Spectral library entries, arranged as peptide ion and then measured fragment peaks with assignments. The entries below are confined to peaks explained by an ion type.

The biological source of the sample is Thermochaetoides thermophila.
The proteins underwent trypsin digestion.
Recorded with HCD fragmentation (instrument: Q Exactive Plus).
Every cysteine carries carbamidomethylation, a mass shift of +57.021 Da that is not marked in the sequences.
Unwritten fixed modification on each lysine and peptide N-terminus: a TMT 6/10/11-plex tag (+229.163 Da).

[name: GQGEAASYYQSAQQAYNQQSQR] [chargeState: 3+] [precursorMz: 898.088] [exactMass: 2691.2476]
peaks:
mz 101.071 abund 84 imm Q
mz 136.075 abund 824 imm Y
mz 175.119 abund 196 y1
mz 198.087 abund 92 QS-H2O internal
mz 216.098 abund 55 QS internal
mz 230.170 abund 193 cleaved tag
mz 257.124 abund 66 QQ internal
mz 292.129 abund 94 YQ internal
mz 328.161 abund 67 AQQ internal
mz 390.208 abund 199 y3
mz 415.250 abund 59 b2
mz 518.267 abund 158 y4
mz 601.313 abund 255 b4
mz 646.323 abund 154 y5
mz 672.350 abund 243 b5
mz 743.391 abund 331 b6
mz 760.366 abund 361 y6
mz 802.426 abund 61 a7
mz 812.407 abund 430 b7-H2O
mz 830.419 abund 678 b7
mz 906.406 abund 67 y7-NH3
mz 923.432 abund 594 y7
mz 965.485 abund 124 a8
mz 975.468 abund 245 b8-H2O
mz 993.482 abund 789 b8
mz 994.473 abund 999 y8
mz 1105.500 abund 119 y9-NH3
mz 1122.526 abund 372 y9
mz 1128.547 abund 71 a9
mz 1156.544 abund 412 b9
mz 1233.562 abund 124 y10-NH3
mz 1250.586 abund 312 y10
mz 1284.608 abund 172 b10
mz 1321.619 abund 136 y11
mz 1371.637 abund 77 b11
mz 1391.624 abund 65 y12-NH3
mz 1408.654 abund 219 y12
mz 1442.665 abund 67 b12
Conf.: confident